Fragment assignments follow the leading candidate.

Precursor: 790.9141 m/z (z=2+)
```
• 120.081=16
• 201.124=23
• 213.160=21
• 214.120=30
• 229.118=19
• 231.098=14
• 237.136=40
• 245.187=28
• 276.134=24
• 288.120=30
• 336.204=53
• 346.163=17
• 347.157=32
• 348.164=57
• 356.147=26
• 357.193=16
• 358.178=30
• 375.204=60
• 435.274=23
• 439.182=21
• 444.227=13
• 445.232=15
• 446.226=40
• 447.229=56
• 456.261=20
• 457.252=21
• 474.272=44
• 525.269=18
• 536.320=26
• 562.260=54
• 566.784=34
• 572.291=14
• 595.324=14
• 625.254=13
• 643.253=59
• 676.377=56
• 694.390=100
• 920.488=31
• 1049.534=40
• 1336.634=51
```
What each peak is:
b2: 237.136
y2: 245.187
int(TAD): 288.120
b3: 336.204
int(PEE): 356.147
b4: 435.274
b10^2: 525.269
b5: 536.320
b11-H2O^2: 566.784
b7-H2O: 676.377
b7: 694.390
b9: 920.488
b10: 1049.534
b13: 1336.634
Candidate peptides:
#1 VHVVTGTPEETADLL | 99%
Modifications: none; Molecular formula: C69H113N17O25; Theoretical neutral mass: 1579.8094 Da; Error: +2.7 ppm; Matched intensity: 43%; Bonds covered: 8 of 14; Species: Danio rerio

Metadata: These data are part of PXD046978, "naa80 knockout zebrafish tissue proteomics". The sample comes from Danio rerio. Conditions of this sample: material: gut; genotype: wild type. The sample was digested using trypsin. Note that the data were acquired on Orbitrap Exploris 480 with HCD fragmentation.